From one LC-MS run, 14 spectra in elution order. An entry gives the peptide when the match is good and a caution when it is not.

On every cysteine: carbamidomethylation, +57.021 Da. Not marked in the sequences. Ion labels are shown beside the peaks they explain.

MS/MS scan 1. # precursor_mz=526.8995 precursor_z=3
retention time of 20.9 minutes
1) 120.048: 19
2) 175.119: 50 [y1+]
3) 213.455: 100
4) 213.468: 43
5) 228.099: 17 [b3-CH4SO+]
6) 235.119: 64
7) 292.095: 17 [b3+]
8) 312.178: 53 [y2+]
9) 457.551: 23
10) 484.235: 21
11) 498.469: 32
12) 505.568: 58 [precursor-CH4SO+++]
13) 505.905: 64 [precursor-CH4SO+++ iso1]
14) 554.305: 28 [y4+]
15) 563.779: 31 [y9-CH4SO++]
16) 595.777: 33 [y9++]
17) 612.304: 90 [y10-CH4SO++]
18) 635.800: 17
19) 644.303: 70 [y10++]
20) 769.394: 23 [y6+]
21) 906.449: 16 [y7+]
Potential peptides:
- SGM[+15.9949]PHM[+15.9949]HSQLEHR, probability 0.99
Intensity explained: 63%
Measured neutral mass: 1577.677 Da
Order not shown by the fragments: S1-M3, H5-M6, S8-Q9, L10-E11

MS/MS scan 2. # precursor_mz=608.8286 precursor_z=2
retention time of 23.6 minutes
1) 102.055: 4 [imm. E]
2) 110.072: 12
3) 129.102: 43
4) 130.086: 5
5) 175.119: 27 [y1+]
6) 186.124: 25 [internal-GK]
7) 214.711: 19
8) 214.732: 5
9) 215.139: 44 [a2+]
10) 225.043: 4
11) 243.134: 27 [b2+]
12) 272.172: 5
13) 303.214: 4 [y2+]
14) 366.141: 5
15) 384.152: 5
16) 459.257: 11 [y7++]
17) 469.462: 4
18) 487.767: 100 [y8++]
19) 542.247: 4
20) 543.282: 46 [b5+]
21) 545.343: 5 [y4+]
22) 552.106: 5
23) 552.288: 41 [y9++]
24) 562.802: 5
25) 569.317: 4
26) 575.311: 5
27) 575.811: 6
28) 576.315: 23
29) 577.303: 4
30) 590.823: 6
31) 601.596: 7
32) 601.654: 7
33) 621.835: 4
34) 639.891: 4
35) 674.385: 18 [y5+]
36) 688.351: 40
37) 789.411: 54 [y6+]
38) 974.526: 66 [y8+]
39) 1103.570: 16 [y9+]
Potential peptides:
- IEGKDEEIKR, probability 0.99
Intensity explained: 68%
Measured neutral mass: 1215.643 Da
Order not shown by the fragments: E7-I8

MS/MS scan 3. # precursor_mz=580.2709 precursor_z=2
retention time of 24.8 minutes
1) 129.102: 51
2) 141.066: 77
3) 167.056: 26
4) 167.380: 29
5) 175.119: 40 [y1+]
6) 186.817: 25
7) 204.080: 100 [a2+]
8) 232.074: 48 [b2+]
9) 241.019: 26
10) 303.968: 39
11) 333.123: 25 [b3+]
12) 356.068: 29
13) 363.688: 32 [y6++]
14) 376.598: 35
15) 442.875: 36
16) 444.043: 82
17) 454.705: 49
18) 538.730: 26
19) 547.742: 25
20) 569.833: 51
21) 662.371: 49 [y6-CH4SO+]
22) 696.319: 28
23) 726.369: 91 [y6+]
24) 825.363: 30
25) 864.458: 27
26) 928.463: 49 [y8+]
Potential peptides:
- CATTPM[+15.9949]AVHR, probability 0.90
Intensity explained: 39%
Measured neutral mass: 1158.527 Da
Order not shown by the fragments: C1-A2, P5-H9

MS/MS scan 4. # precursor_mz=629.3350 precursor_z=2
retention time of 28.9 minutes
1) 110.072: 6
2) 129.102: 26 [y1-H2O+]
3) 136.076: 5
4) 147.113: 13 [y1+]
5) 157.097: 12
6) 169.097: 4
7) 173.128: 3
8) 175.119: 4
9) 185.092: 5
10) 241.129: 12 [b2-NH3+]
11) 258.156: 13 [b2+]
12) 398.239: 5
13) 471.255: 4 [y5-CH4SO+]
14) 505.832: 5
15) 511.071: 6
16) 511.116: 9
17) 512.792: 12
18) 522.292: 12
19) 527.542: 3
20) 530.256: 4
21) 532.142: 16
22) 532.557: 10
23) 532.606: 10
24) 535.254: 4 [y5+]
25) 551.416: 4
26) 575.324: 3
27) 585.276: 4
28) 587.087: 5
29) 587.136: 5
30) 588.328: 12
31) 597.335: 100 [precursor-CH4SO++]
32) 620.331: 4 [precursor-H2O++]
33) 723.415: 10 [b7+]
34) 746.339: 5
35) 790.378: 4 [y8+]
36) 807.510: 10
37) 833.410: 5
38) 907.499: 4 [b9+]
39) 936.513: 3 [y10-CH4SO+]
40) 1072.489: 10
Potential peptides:
- TRPLPGTPSGM[+15.9949]K, probability 0.90
Intensity explained: 51%
Measured neutral mass: 1256.655 Da
Order not shown by the fragments: T1-R2, P3-L4, P5-T7, P8-S9, G10-M11

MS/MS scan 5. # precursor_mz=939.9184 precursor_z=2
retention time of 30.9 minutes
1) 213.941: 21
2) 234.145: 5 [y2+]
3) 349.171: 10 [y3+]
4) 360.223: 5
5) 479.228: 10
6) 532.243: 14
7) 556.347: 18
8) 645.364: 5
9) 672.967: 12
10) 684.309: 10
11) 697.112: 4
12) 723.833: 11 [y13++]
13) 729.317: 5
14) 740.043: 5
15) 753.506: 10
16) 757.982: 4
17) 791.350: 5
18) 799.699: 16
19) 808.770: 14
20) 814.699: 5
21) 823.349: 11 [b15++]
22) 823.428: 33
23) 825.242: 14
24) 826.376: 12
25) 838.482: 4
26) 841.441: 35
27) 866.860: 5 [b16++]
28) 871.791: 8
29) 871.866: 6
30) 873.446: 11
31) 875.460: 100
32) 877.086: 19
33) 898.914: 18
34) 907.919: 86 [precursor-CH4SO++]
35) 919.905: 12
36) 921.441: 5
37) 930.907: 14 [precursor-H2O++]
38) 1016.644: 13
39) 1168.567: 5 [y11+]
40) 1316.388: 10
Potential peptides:
- LGM[+15.9949]DYDGRPHSGLDDSK, probability 0.90
Intensity explained: 24%
Measured neutral mass: 1877.822 Da
Order not shown by the fragments: L1-D4, Y5-D6, G7-D14

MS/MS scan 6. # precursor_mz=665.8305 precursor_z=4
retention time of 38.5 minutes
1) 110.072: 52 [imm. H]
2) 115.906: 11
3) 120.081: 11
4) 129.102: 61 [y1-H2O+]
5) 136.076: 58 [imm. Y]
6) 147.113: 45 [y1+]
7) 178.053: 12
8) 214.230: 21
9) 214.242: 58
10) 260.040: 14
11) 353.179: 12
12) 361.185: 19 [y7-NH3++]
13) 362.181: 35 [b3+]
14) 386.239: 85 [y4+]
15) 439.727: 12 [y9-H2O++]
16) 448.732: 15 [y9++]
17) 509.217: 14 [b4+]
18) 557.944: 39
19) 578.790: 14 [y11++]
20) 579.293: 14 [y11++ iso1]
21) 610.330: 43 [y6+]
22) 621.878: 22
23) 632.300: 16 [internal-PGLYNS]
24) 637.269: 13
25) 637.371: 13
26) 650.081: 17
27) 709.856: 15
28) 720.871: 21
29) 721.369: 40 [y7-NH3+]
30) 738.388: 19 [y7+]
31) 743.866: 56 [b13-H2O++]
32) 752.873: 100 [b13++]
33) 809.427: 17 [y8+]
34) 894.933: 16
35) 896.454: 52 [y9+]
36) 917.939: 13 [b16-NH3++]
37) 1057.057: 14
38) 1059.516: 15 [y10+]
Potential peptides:
- [-17.0265]-QIHM[+15.9949]VHKPGLYNSPYSAQSHPAAK, probability 0.90
Intensity explained: 72%
Measured neutral mass: 2659.293 Da
Order not shown by the fragments: Q1-H3, V5-S13, S19-H20, P21-A23

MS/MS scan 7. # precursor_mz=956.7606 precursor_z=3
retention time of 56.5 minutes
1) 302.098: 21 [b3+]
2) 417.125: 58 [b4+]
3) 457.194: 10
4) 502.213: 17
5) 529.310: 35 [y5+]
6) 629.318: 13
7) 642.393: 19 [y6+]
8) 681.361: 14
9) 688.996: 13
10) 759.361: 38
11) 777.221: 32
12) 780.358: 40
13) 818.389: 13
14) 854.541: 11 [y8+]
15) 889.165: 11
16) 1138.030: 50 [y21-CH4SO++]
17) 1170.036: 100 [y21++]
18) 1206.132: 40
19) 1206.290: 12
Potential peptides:
- DGEDLPDTCQSSCGHM[+15.9949]HALVLPGVTR, probability 0.60
- another sequence or form, probability 0.40
Measured neutral mass: 2867.260 Da

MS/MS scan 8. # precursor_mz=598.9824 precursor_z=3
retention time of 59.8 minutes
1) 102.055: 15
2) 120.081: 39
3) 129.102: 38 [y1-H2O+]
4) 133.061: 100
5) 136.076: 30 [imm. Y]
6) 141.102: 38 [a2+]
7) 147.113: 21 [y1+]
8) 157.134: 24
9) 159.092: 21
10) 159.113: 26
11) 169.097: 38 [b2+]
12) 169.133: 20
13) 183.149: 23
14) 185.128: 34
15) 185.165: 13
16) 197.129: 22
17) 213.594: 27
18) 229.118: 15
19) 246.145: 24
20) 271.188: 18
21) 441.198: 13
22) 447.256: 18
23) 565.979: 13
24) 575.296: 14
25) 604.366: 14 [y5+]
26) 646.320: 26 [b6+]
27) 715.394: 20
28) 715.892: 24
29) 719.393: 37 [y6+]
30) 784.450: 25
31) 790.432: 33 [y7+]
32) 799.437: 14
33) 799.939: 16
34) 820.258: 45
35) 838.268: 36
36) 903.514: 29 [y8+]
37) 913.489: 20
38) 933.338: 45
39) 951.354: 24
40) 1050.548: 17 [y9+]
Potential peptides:
- APISNYVM[+15.9949]LADTDKIK, probability 0.99
Intensity explained: 30%
Measured neutral mass: 1793.925 Da
Order not shown by the fragments: A1-P2, I3-Y6, T12-I15

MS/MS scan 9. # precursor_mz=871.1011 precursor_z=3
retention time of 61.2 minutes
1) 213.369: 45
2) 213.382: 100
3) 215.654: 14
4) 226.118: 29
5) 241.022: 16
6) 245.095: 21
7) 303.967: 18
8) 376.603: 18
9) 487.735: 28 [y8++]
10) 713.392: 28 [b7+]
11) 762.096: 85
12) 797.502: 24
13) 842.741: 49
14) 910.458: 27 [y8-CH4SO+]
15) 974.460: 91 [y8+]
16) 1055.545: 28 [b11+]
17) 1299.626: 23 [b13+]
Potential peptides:
- RAGSVELPASSPM[+15.9949]PQLPPDTLEM[+15.9949]R, probability 0.60
- another sequence or form, probability 0.40
Measured neutral mass: 2610.281 Da

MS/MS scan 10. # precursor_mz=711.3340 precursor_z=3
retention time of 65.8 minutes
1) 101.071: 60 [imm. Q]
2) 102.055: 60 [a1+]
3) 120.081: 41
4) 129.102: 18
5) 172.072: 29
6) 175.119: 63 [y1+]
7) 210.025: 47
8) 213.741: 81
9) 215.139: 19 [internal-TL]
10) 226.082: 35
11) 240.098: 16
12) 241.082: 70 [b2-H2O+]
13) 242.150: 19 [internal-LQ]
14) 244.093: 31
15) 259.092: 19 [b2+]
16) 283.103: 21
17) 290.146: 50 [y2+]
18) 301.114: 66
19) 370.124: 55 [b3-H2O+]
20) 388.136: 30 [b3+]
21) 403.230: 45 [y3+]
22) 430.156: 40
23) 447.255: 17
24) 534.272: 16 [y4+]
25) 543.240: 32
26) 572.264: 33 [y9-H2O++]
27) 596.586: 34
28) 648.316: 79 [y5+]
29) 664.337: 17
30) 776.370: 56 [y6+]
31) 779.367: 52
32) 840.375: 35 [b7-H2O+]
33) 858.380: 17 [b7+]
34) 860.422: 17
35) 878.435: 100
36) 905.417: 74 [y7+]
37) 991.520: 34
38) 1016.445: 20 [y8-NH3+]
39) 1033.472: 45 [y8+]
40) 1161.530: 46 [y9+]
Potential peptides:
- EEELQQTLQQEQNMLDR, probability 0.99
Intensity explained: 56%
Measured neutral mass: 2130.980 Da
Order not shown by the fragments: L4-T7

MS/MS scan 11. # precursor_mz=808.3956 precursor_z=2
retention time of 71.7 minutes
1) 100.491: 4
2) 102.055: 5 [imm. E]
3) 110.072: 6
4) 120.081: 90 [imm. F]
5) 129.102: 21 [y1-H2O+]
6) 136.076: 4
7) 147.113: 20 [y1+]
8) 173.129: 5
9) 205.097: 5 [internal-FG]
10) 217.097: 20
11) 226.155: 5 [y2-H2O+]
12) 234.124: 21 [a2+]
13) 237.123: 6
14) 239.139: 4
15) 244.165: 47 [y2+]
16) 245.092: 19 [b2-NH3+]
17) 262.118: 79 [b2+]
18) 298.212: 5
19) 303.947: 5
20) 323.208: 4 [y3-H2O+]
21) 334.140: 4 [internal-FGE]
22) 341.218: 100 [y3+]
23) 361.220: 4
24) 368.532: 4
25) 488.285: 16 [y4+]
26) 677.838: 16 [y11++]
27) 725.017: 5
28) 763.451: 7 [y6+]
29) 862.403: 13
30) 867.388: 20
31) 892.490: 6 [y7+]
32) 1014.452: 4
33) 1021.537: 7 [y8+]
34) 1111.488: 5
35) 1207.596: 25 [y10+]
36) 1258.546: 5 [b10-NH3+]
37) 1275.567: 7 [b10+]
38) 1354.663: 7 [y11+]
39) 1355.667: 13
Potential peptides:
- FNFGEEEFKFPPK, probability 0.99
Intensity explained: 80%
Measured neutral mass: 1614.777 Da
Order not shown by the fragments: F1-N2, G4-E5, F8-K9

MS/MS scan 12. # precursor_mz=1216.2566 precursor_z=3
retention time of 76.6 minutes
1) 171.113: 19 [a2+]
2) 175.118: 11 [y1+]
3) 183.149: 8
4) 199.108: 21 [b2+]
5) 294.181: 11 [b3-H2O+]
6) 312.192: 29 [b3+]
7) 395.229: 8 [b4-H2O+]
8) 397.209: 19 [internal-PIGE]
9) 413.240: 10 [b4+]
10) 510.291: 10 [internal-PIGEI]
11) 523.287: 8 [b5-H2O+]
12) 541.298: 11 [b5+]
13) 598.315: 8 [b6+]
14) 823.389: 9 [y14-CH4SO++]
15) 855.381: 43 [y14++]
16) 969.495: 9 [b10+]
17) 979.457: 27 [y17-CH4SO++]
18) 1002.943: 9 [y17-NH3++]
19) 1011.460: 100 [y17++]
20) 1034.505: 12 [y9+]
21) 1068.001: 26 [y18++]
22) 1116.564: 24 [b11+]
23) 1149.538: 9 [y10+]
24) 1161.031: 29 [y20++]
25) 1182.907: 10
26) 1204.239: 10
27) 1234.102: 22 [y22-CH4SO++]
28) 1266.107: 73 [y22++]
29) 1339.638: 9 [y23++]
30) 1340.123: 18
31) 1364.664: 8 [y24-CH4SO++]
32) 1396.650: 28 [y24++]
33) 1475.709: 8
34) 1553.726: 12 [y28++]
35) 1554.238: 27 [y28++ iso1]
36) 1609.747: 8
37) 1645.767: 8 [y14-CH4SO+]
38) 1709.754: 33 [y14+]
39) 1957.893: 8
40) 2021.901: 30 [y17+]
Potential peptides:
- TPITQGTGVNFPIGEIPSQPYYHDM[+15.9949]NSGVNLQR, probability 0.90
Intensity explained: 91%
Measured neutral mass: 3645.748 Da
Order not shown by the fragments: T1-P2, T7-V9, P12-I13, G14-E15, P17-Q19, P20-H23, M25-Q32

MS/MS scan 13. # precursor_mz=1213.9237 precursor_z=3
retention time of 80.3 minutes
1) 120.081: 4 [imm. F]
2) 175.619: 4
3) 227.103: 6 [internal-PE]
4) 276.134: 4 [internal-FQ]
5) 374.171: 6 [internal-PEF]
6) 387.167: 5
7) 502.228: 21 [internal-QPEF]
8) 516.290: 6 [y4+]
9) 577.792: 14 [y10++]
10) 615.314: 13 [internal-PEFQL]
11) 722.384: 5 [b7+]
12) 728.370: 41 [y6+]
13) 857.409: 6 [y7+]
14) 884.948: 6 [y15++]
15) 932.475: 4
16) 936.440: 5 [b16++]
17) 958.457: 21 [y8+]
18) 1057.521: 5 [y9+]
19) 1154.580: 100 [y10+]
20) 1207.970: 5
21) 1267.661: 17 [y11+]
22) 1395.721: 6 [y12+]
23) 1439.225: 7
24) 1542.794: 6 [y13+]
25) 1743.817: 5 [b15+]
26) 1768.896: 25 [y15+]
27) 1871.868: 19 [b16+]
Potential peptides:
- SLPVHTSPQNM[+15.9949]LM[+15.9949]FQQPEFQLPVTEPDINNR, probability 0.90
Intensity explained: 93%
Measured neutral mass: 3638.749 Da
Order not shown by the fragments: S1-S7, P8-Q15, P17-E18, P26-D27, I28-R31

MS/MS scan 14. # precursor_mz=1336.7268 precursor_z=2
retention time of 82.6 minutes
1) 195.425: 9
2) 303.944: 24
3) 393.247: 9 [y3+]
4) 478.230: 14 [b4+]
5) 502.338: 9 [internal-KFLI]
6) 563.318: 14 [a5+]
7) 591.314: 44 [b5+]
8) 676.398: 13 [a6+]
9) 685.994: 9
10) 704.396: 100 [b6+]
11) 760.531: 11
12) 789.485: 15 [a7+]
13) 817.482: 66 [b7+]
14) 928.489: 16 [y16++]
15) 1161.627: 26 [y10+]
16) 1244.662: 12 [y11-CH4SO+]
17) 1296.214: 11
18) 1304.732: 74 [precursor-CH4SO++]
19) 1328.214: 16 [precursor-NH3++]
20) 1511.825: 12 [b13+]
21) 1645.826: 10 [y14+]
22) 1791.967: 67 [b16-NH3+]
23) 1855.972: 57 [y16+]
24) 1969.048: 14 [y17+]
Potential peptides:
- SDKFLIIPLHSLM[+15.9949]PTVNQTQVFK, probability 0.90
Intensity explained: 90%
Measured neutral mass: 2671.439 Da
Order not shown by the fragments: S1-F4, P8-L9, H10-M13, P14-Q20, V21-K23

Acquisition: The sample was prepared from Mus musculus. The sample: strain: mHippoE-2; material: hippocampal cell line lysate; extract: RNA pulldown, streptavidin-agarose, biotin elution. Cleaved with trypsin. Acquisition was done on Q Exactive HF.